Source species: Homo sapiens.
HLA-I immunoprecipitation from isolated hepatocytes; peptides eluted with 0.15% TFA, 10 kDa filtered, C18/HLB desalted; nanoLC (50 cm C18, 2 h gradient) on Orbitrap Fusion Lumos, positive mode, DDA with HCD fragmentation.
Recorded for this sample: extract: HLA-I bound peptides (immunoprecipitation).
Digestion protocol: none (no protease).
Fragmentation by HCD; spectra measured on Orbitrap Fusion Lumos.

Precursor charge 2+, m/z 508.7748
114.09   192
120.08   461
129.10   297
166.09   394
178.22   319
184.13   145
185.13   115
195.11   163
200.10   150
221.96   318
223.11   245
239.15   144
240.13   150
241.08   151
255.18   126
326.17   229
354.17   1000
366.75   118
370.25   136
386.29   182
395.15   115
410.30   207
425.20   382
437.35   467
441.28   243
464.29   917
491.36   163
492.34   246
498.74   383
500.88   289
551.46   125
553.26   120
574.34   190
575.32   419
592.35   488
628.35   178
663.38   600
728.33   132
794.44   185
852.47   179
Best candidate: [Gln->pyro-Glu]-QELAQKLGF
P(correct): 0.99
PTMs: cyclisation to pyroglutamate on the N-terminus
Theoretical neutral mass: 1015.5338 Da
Mass error: +1.2 ppm
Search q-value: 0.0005
Organism: Homo sapiens
Neutral mass: 1015.535 Da
Residues the ladder does not order: Q1-E2, K6-L7
Explained peaks: 120.08 = Imm-F, 166.09 = y1, 185.13 = internal LA, 200.10 = internal AQ, 223.11 = y2, 241.08 = b2, 326.17 = a3, 354.17 = b3, 370.25 = internal QKL, 425.20 = b4, 441.28 = internal LAQK, 464.29 = y4, 553.26 = b5, 575.32 = y5-NH3, 592.35 = y5, 663.38 = y6, 794.44 = b7